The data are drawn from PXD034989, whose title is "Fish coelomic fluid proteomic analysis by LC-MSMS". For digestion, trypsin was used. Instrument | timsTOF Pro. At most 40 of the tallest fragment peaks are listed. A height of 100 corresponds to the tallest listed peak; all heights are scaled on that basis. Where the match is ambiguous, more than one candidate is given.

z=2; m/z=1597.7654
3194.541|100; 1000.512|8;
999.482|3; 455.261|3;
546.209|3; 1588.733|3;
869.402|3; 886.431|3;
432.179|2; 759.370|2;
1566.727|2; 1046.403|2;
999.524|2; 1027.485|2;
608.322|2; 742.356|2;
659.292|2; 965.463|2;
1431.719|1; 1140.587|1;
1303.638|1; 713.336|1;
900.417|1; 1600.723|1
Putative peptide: DSTQNLVQLPMTTDSFLYLGAEYMSTIR
Estimated probability: 90%
Modified residues: none; Precursor error: -4.7 ppm; Intensity explained: 78%; Measured neutral mass: 3193.516 Da; Residues whose order the peaks leave open: D1-Q4, V7-Q8, P10-L17, G20-R28
Peak identities: b(4) at 432.179 | b(5) at 546.209 | b(6) at 659.292 | b(8)-NH3 at 869.402 | b(8) at 886.431 | b(9) at 999.524 | y(9) at 1027.485 | y(10) at 1140.587 | y(11) at 1303.638 | p at 3194.541